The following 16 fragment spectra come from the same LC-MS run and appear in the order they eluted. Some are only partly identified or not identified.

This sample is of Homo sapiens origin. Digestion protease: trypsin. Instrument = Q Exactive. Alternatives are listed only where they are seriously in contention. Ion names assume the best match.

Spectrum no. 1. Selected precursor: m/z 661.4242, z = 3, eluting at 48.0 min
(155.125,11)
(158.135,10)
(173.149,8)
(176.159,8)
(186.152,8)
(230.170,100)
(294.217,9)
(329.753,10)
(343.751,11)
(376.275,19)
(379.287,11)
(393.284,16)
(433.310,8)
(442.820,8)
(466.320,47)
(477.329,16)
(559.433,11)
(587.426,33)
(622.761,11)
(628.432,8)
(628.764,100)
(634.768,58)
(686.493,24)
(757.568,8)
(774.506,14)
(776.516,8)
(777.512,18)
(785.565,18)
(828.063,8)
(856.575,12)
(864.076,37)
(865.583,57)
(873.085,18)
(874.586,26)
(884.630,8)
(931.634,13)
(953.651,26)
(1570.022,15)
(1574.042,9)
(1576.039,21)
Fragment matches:
ion	m/z
y1	376.28
y4	931.63
y4++	466.32
b1	587.43
b1++	294.22
b2	686.49
b2++	343.75
b3	785.57
b3++	393.28
b4	884.63
b4++	442.82
b5-H3PO4	953.65
b5-H3PO4++	477.33
a1	559.43
a3	757.57
prec-H3PO4+++	628.76
intact tag	230.17
Putative peptide: [+229.1629]-K[+229.1629]VVVS[+79.9663]PTK[+229.1629]K[+229.1629]
How sure: firm, 99%
Not ruled out: none found
Mass error: -0.2 ppm
Residues whose order the peaks leave open: P6-K8

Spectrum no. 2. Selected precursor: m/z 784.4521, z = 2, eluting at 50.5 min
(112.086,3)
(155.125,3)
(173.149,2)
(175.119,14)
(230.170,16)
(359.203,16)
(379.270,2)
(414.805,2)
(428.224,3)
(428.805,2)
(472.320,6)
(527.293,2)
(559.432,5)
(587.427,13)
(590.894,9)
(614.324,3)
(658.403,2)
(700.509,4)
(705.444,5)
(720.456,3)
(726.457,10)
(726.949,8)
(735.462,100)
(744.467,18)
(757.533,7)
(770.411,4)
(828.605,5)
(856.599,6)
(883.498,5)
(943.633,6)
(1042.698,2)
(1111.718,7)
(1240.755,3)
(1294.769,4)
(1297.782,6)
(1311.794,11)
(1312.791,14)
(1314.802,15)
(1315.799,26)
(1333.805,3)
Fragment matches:
ion	m/z
y1	175.12
y3	359.20
b1	587.43
b2	700.51
b3	757.53
b4	856.60
b5	943.63
b5++	472.32
b6	1042.70
y4-H3PO4	428.22
y5-H3PO4	527.29
y6-H3PO4	614.32
y8-H3PO4	770.41
y9-H3PO4	883.50
b7-H3PO4	1111.72
a1	559.43
a4	828.61
prec-H3PO4++	735.46
Imm-R-NH3	112.09
intact tag	230.17
Putative peptide: [+229.1629]-K[+229.1629]LGVSVS[+79.9663]PSR
How sure: firm, 99%
Not ruled out: none found
Mass error: -0.2 ppm
Residues whose order the peaks leave open: P8-S9

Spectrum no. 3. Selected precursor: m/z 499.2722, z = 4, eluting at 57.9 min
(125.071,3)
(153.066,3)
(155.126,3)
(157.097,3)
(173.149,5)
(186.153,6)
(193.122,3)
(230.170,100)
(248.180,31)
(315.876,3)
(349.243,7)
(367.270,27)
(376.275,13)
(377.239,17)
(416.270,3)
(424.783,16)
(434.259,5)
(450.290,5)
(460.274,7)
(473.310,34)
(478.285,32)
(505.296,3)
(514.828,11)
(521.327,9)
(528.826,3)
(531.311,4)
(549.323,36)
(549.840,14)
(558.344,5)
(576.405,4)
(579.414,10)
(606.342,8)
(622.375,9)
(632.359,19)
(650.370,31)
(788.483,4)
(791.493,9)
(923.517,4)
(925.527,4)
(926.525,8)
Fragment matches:
ion	m/z
y1	376.28
y2++	367.27
y3++	424.78
y4++	473.31
y4+++	315.88
b1	377.24
b2	478.29
b3	549.32
b4	650.37
y3-NH3++	416.27
y5-H3PO4++	514.83
y6-H3PO4++	558.34
b2-H2O	460.27
b3-H2O	531.31
b4-H2O	632.36
a1	349.24
a2	450.29
a3	521.33
a4	622.38
intact tag	230.17
Putative peptide: [+229.1629]-FTATMST[+79.9663]PDK[+229.1629]K[+229.1629]
How sure: good, 95%
Not ruled out: none found
Mass error: +1.6 ppm
Residues whose order the peaks leave open: M5-T7

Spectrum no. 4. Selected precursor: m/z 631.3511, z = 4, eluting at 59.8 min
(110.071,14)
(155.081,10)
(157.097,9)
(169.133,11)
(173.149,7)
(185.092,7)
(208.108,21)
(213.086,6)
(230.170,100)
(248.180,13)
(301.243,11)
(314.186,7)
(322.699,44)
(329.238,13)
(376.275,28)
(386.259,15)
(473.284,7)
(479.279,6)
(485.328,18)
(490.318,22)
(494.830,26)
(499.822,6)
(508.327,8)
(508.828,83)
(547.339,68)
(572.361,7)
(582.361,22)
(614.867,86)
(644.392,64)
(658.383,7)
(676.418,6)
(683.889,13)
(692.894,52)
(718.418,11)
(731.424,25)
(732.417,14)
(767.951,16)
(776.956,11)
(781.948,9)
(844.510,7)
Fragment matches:
ion	m/z
y1	376.28
y2	490.32
y3	547.34
y4	644.39
y4++	322.70
y5	731.42
y6	844.51
b1	329.24
b2	386.26
b3	485.33
b4	572.36
b6++	508.83
b8++	614.87
b9++	658.38
y4-NH3++	314.19
b6-H2O++	499.82
b10-H3PO4++	692.89
a1	301.24
internal-PG	155.08
internal-GV	157.10
internal-SP	185.09
internal-PD	213.09
intact tag	230.17
Putative peptide: [+229.1629]-VGVSSK[+229.1629]PDSS[+79.9663]PVLSPGNK[+229.1629]
How sure: good, 95%
Not ruled out: none found
Mass error: -0.3 ppm
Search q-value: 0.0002
Residues whose order the peaks leave open: S5-K6, P7-D8, S10-V12

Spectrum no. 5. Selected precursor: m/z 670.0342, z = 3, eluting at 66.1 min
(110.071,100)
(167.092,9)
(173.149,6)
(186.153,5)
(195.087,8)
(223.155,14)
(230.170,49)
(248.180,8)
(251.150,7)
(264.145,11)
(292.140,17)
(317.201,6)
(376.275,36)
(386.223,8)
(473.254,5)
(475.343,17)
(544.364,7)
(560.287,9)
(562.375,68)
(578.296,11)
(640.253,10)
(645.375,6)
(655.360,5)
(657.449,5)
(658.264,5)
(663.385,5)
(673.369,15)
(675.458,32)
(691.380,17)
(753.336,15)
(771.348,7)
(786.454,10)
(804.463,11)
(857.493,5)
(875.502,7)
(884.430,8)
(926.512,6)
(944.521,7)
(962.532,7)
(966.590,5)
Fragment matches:
ion	m/z
y1	376.28
y2	475.34
y3	562.38
y4	675.46
y7	966.59
b1	317.20
b4	658.26
b5	771.35
b6	884.43
y3-H2O	544.36
y4-H2O	657.45
b2-H3PO4	386.22
b3-H3PO4	473.25
b4-H3PO4	560.29
b4-H2O	640.25
b5-H3PO4	673.37
b5-H2O	753.34
b6-H3PO4	786.45
b7-H3PO4	857.49
b8-H3PO4	944.52
internal-GH-CO	167.09
internal-GH	195.09
internal-HI-CO	223.16
internal-HI	251.15
internal-PGH	292.14
Imm-H	110.07
intact tag	230.17
Putative peptide: [+229.1629]-SS[+79.9663]SSLLASPGHISVK[+229.1629]
How sure: fair, 80%
Not ruled out: [+229.1629]-SSS[+79.9663]SLLASPGHISVK[+229.1629] [speculative, 15%]
These differ only in where the modification sits.

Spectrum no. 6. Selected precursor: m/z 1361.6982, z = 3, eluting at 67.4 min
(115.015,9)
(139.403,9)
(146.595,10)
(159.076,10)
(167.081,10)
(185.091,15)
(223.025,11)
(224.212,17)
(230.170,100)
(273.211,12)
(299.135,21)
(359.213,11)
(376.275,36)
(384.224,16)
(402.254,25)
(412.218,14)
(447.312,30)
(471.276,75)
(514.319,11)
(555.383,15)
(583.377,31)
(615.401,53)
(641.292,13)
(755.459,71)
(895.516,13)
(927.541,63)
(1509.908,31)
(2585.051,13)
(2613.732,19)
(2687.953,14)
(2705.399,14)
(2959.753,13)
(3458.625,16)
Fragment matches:
ion	m/z
y1	376.28
y2	447.31
y4	615.40
y7	927.54
y10	1509.91
y10++	755.46
b2	402.25
b3-H3PO4	471.28
a1	273.21
internal-AS	159.08
internal-SP-H2O	167.08
internal-SP	185.09
internal-PSN	299.14
internal-PSNI	412.22
internal-PQK[+229.1629]	583.38
internal-PQK[+229.1629]PSQ	895.52
intact tag	230.17
Putative peptide: [+229.1629]-ATS[+79.9663]PLC[+57.0215]TSTASMVSSSPSTPSNIPQK[+229.1629]PSQPAAK[+229.1629]
How sure: speculative, 35%
Not ruled out: none found

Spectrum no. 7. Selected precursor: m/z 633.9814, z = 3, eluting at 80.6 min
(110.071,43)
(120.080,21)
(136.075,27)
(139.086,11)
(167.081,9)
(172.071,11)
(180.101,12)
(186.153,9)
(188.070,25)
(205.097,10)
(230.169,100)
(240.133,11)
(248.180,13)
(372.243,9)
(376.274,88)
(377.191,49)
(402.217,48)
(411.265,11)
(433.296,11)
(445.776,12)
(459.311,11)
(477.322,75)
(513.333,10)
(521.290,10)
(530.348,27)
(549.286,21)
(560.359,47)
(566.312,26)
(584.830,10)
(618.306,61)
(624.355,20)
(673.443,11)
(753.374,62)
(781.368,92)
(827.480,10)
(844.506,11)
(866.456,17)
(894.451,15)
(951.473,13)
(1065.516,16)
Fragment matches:
ion	m/z
y1	376.27
y2	477.32
y3	624.36
b2	402.22
b3	549.29
y2-H2O	459.31
y3-CH4SO	560.36
y4-CH4SO	673.44
y6-CH4SO	844.51
b4-H3PO4	618.31
b5-H3PO4	781.37
b6-H3PO4	894.45
b7-H3PO4	951.47
b8-H3PO4	1065.52
a3	521.29
internal-GN	172.07
Imm-F	120.08
Imm-Y	136.08
intact tag	230.17
Putative peptide: [+229.1629]-GDFS[+79.9663]YIGNLM[+15.9949]TK[+229.1629]
How sure: firm, 99%
Not ruled out: none found
Mass error: -1.6 ppm
Residues whose order the peaks leave open: G1-D2, S4-L9

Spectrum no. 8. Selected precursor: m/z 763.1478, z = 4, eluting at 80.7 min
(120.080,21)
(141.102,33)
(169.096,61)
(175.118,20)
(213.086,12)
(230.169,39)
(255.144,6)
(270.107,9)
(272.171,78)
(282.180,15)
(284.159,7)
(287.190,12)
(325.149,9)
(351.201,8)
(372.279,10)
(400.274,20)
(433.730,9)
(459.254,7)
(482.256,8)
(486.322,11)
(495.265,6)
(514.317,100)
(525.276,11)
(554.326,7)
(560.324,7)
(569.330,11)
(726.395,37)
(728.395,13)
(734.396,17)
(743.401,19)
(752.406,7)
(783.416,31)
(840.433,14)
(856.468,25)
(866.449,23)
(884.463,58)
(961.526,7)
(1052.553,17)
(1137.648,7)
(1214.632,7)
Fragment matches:
ion	m/z
y1	175.12
y2	272.17
b1	287.19
b2	400.27
b3	514.32
b5	726.40
b6	783.42
b7	884.46
b9	1052.55
y2-NH3	255.14
y5-H3PO4	525.28
y9-H3PO4	1137.65
y9-H3PO4++	569.33
y13-H3PO4++	743.40
b7-H2O	866.45
a2	372.28
a3	486.32
a7	856.47
internal-PA-CO	141.10
internal-PA	169.10
internal-PD	213.09
internal-PDG	270.11
internal-PAL	282.18
Imm-F	120.08
intact tag	230.17
Putative peptide: [+229.1629]-GLNPDGTPALSTLGGFSPASK[+229.1629]PSS[+79.9663]PR
How sure: fair, 80%
Not ruled out: [+229.1629]-GLNPDGTPALSTLGGFSPASK[+229.1629]PS[+79.9663]SPR [speculative, 10%]
These differ only in where the modification sits.

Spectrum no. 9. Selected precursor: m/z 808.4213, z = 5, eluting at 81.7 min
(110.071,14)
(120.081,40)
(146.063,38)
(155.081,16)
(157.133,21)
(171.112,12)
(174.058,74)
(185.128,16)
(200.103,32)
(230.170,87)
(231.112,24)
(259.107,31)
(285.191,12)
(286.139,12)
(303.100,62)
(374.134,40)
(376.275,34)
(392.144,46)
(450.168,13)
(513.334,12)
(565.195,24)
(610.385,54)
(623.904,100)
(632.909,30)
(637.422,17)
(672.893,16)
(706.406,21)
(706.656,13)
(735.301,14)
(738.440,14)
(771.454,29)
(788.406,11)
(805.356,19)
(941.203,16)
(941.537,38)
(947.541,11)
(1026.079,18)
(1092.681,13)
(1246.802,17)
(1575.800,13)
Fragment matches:
ion	m/z
y1	376.28
y2	513.33
y3	610.39
y7++	672.89
b1	174.06
b2	303.10
b3	450.17
b4	565.20
b6	735.30
y7-H3PO4	1246.80
y7-H3PO4++	623.90
y10-H3PO4++	738.44
y17-H3PO4++	1026.08
a1	146.06
internal-PG	155.08
internal-AL-CO	157.13
internal-LG	171.11
internal-AL	185.13
internal-GAA	200.10
internal-DLG	286.14
internal-EFD-H2O	374.13
internal-EFD	392.14
internal-PTSQK[+229.1629]	771.45
Imm-H	110.07
Imm-F	120.08
intact tag	230.17
Putative peptide: [+42.0106]-MEFDLGAALEPTSQK[+229.1629]PGVGAGHGGDPK[+229.1629]LS[+79.9663]PHK[+229.1629]
How sure: good, 90%
Not ruled out: none found
Mass error: +0.3 ppm
Residues whose order the peaks leave open: L5-G6, A7-D25, P26-S29

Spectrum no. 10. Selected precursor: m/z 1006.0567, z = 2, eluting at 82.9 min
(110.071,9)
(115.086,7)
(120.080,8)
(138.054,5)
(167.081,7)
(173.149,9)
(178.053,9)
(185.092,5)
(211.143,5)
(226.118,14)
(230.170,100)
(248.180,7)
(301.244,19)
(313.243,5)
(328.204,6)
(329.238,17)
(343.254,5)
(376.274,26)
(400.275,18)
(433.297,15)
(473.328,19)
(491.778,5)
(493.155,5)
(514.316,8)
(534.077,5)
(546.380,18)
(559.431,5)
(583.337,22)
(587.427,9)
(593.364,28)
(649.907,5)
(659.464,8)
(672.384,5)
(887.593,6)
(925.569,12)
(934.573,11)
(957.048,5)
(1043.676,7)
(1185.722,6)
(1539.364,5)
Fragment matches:
ion	m/z
y1	376.27
y2	433.30
y3	546.38
y4	659.46
b1	329.24
b2	400.28
b3	514.32
b4-H3PO4	583.34
a1	301.24
intact tag	230.17
Putative peptide: [+229.1629]-VANS[+79.9663]PTM[+15.9949]VNLLLGK[+229.1629]
How sure: good, 95%
Not ruled out: none found
Mass error: -0.1 ppm
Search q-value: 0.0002
Residues whose order the peaks leave open: S4-L10

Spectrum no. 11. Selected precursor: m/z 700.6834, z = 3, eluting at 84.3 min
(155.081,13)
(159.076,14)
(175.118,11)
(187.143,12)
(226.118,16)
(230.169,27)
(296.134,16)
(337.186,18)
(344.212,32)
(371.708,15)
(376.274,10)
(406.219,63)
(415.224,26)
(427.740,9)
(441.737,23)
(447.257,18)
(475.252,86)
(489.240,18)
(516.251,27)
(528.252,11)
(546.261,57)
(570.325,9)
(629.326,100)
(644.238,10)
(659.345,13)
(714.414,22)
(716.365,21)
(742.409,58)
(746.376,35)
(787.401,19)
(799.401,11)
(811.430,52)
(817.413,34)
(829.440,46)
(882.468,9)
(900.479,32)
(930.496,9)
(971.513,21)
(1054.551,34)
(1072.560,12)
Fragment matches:
ion	m/z
y1	175.12
y6	644.24
b1	344.21
b2	475.25
b4	629.33
b5	742.41
b6	829.44
b7	900.48
b8	971.51
b9	1072.56
y5-H3PO4	489.24
y6-H3PO4	546.26
y7-H3PO4	659.35
y8-H3PO4	746.38
y9-H3PO4	817.41
y10-H3PO4	930.50
b6-H2O	811.43
b7-H2O	882.47
b9-H2O	1054.55
a2	447.26
a5	714.41
internal-PG	155.08
internal-SA	159.08
intact tag	230.17
Putative peptide: [+229.1629]-NMPGLSAATLASLGGTSS[+79.9663]R
How sure: tentative, 40%
Not ruled out: [+229.1629]-NMPGLSAATLASLGGTS[+79.9663]SR [speculative, 35%]; [+229.1629]-NMPGLSAATLASLGGT[+79.9663]SSR [speculative, 25%]
These differ only in where the modification sits.

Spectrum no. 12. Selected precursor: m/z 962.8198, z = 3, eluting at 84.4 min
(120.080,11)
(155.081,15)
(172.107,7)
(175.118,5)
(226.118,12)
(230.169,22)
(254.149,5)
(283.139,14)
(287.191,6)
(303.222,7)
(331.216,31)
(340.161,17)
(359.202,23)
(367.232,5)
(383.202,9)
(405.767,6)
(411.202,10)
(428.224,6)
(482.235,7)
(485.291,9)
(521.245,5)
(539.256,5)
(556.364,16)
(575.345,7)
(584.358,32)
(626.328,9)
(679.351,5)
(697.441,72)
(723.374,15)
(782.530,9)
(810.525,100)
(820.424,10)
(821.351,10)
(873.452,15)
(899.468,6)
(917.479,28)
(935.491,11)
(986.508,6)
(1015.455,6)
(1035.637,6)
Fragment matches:
ion	m/z
y1	175.12
y3	359.20
y7	821.35
y9	1015.46
b1	331.22
b3	485.29
b4	584.36
b5	697.44
b6	810.53
b9	1035.64
y4-H3PO4	428.22
y6-H3PO4	626.33
y7-H3PO4	723.37
y8-H3PO4	820.42
y9-H3PO4	917.48
a1	303.22
a4	556.36
a6	782.53
internal-PG	155.08
internal-PGA	226.12
internal-PGV	254.15
internal-PGAG	283.14
internal-PGAGG	340.16
internal-PGVL	367.23
Imm-F	120.08
intact tag	230.17
Putative peptide: [+229.1629]-TPGVLLPGAGGAAGFGMTSPPPPTS[+79.9663]PSR
How sure: good, 90%
Not ruled out: none found
Mass error: +0.9 ppm
Residues whose order the peaks leave open: P2-G3, P7-A9, G10-S19, P22-S25, P26-S27

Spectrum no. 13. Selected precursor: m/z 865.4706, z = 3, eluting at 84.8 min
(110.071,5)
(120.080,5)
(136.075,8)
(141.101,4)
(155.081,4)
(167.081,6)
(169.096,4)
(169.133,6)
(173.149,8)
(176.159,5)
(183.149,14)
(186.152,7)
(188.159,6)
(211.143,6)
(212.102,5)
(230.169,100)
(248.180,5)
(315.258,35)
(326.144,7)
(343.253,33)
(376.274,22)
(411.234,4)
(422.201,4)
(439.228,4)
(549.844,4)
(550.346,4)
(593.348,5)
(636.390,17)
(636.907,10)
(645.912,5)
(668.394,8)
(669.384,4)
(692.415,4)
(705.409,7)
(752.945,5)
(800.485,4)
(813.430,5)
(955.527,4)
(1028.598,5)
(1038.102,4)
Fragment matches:
ion	m/z
y1	376.27
y3	636.39
b1	343.25
b5	668.39
y4-H3PO4	705.41
y7-H3PO4++	636.91
a1	315.26
internal-PGG	212.10
internal-PGGN	326.14
internal-PGGNI	439.23
Imm-Y	136.08
intact tag	230.17
Putative peptide: [+229.1629]-IPGGNIYIS[+79.9663]PLK[+229.1629]S[+79.9663]PYK[+229.1629]
How sure: tentative, 55%
Not ruled out: [+229.1629]-IPGGNIY[+79.9663]ISPLK[+229.1629]S[+79.9663]PYK[+229.1629] [speculative, 25%]; [+229.1629]-IPGGNIY[+79.9663]IS[+79.9663]PLK[+229.1629]SPYK[+229.1629] [speculative, 5%]
These differ only in where the modification sits.

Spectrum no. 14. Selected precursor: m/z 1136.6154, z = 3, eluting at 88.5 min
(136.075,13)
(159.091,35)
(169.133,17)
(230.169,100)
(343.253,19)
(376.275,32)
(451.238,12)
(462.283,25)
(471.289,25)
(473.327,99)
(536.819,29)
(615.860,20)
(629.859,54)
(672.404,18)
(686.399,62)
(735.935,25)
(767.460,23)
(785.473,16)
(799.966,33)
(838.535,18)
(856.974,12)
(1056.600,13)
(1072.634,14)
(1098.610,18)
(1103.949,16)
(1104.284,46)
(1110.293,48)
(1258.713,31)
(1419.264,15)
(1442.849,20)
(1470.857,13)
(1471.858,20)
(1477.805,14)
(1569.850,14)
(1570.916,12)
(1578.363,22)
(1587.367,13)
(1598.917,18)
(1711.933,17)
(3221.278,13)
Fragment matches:
ion	m/z
y1	376.28
y2	473.33
y6	785.47
y7++	471.29
y8	1056.60
b1	343.25
b5	838.54
b7	1072.63
b7++	536.82
b8	1258.71
b8++	629.86
b9++	686.40
b10	1470.86
b10++	735.94
b11	1598.92
b11++	799.97
y6-H2O	767.46
y7-H2O++	462.28
y15-H3PO4	1711.93
b24-H3PO4++	1419.26
a11	1570.92
prec-H3PO4+++	1103.95
Imm-Y	136.08
Imm-W	159.09
intact tag	230.17
prec-H3PO4+++ isotope	1104.28
b10 isotope	1471.86
Putative peptide: [+229.1629]-LIRPEYAWIVQPVS[+79.9663]GAVYDRPGASPK[+229.1629]
How sure: fair, 80%
Not ruled out: [+229.1629]-LIRPEYAWIVQPVSGAVYDRPGAS[+79.9663]PK[+229.1629] [speculative, 10%]
These differ only in where the modification sits.

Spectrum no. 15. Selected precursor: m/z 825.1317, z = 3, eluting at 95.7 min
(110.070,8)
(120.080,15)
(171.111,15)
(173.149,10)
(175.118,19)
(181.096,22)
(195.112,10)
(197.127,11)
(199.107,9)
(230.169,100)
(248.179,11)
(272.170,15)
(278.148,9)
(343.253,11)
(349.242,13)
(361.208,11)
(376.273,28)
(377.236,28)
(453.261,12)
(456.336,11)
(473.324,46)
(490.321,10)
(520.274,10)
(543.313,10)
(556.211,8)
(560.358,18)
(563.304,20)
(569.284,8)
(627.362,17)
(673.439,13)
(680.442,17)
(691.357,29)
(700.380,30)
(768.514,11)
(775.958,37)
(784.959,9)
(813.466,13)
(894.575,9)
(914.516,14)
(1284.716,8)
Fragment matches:
ion	m/z
y1	376.27
y2	473.32
y3	560.36
y4	673.44
b1	377.24
b4	700.38
b5	813.47
b6	914.52
y3-NH3++	272.17
y5-H2O	768.51
a1	349.24
Imm-F	120.08
intact tag	230.17
Putative peptide: [+229.1629]-FPPEITVT[+79.9663]PPTPTLLSPK[+229.1629]
How sure: tentative, 50%
Not ruled out: [+229.1629]-FPPEITVTPPT[+79.9663]PTLLSPK[+229.1629] [speculative, 30%]; [+229.1629]-FPPEITVTPPTPT[+79.9663]LLSPK[+229.1629] [speculative, 10%]
These differ only in where the modification sits.

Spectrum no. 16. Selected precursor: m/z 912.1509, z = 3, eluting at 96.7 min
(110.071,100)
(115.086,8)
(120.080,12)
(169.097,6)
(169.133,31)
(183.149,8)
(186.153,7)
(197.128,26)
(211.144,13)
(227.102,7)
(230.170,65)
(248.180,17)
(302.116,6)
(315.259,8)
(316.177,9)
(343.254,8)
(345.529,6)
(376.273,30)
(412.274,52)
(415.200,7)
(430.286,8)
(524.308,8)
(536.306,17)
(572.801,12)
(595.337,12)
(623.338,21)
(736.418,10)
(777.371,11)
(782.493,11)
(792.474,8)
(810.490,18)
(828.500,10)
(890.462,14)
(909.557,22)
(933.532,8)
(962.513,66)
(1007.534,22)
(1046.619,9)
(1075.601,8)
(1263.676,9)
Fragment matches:
ion	m/z
y1	376.27
y2	536.31
y3	623.34
y4	736.42
y6	962.51
y7	1075.60
y9	1263.68
b1	343.25
b7	1007.53
b8++	572.80
b2-H3PO4	412.27
b5-H2O	777.37
b6-H3PO4	810.49
b6-H2O	890.46
b7-H3PO4	909.56
b8-H3PO4	1046.62
a1	315.26
internal-PV-CO	169.13
internal-LP-CO	183.15
internal-PV	197.13
internal-LP	211.14
internal-PE	227.10
internal-PVMS	415.20
Imm-H	110.07
intact tag	230.17
Putative peptide: [+229.1629]-LS[+79.9663]PTSLVHPVMSTLPELSC[+57.0215]K[+229.1629]
How sure: fair, 75%
Not ruled out: [+229.1629]-LSPT[+79.9663]SLVHPVMSTLPELSC[+57.0215]K[+229.1629] [speculative, 20%]
These differ only in where the modification sits.